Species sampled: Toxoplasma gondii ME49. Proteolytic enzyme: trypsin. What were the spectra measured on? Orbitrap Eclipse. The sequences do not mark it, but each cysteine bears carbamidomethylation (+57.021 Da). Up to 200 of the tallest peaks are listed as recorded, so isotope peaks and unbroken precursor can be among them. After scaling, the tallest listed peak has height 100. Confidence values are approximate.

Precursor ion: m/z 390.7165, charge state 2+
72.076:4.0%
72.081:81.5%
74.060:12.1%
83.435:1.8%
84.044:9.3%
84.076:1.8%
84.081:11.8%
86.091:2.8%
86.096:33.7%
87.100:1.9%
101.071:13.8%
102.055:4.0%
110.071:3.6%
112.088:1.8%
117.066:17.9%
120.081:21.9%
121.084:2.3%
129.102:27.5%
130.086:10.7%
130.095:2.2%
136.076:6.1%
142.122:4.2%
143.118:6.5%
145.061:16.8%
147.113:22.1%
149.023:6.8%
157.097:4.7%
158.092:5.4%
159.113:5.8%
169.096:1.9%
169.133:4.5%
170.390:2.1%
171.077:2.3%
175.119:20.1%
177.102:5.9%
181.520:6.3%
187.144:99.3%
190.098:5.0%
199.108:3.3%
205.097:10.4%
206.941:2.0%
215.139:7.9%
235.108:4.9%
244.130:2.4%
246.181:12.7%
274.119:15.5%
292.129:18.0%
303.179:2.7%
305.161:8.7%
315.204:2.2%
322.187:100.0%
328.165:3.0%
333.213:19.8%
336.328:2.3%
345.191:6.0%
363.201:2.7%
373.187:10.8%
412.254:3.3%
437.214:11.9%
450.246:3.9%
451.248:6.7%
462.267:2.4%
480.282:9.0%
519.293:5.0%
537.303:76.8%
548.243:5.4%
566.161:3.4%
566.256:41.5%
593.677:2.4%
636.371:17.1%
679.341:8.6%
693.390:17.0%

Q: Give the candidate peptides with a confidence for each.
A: SGVGFSVK [very strong]

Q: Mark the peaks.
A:
72.081 imm. V
84.081 imm. K-NH3
117.066 a2
120.081 imm. F
121.084 imm. F M+1
129.102 y1-H2O
130.086 y1-NH3
145.061 b2
147.113 y1
244.130 b3
246.181 y2
274.119 int(GFS-H2O)
292.129 int(GFS)
315.204 y3-H2O
333.213 y3
462.267 y4-H2O
480.282 y4
519.293 y5-H2O
537.303 y5
636.371 y6
693.390 y7

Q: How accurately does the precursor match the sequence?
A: The calculated m/z comes out at 390.7162, for an error of +0.9 ppm.

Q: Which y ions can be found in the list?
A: y1, y2, y3, y4, y5, y6 and y7.

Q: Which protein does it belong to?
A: Transmembrane protein (TGME49_253370, S8GTD8), residues 589 to 596.